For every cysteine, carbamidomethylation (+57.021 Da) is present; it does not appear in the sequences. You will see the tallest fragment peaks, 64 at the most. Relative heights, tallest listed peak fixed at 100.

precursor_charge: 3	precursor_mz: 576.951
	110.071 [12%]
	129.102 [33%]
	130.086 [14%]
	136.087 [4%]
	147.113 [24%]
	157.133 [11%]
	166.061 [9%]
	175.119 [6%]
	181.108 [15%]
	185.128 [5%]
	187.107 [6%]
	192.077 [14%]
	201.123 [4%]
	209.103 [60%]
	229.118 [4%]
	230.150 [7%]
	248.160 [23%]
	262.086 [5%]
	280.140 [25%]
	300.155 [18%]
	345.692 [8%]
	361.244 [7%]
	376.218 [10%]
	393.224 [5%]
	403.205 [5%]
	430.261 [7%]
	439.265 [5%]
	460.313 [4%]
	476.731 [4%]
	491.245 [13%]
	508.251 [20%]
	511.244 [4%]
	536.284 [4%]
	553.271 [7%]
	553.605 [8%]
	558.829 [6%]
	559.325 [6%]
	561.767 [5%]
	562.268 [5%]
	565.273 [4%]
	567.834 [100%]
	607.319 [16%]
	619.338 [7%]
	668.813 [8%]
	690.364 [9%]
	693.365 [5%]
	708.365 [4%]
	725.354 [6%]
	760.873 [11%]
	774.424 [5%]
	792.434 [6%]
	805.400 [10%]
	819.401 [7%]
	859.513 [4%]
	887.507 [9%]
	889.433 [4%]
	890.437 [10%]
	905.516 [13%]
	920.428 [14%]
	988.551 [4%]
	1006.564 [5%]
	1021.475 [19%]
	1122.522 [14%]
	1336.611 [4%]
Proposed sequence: AHAIDVTTDDAKDTQK
Match confidence: 0.98
Modified residues: none
Theoretical neutral mass: 1727.8326 Da
Share of listed intensity explained: 59%
Bond coverage: 14 of 15
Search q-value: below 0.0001
Order not fixed by the main ion series: T14-Q15
Annotation:
110.071 immonium H
129.102 y1-H2O
130.086 y1-NH3
147.113 y1
157.133 internal AI-CO
181.108 a2
185.128 internal AI
201.123 internal VT
209.103 b2
229.118 internal ID
280.140 b3
300.155 internal AID
345.692 y6^2
376.218 y3
393.224 b4
403.205 y7^2
491.245 y4
508.251 b5
511.244 y9^2
553.271 y15^3
553.605 y15^3 13C
561.767 y10^2
562.268 y10^2 13C
607.319 b6
619.338 y5
668.813 y12^2
708.365 b7
725.354 y13^2
760.873 y14^2
805.400 y7
920.428 y8
1021.475 y9
1122.522 y10
1336.611 y12

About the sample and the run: Species sampled: Prevotella intermedia ATCC 25611 = DSM 20706. Sample conditions: strain: ATCC 25611; medium: brain-heart infusion and tryptic soy broth with hemin, vitamin K and cysteine; time: 24 h growth. Proteolysis was carried out with trypsin. Instrument | Orbitrap Fusion Lumos.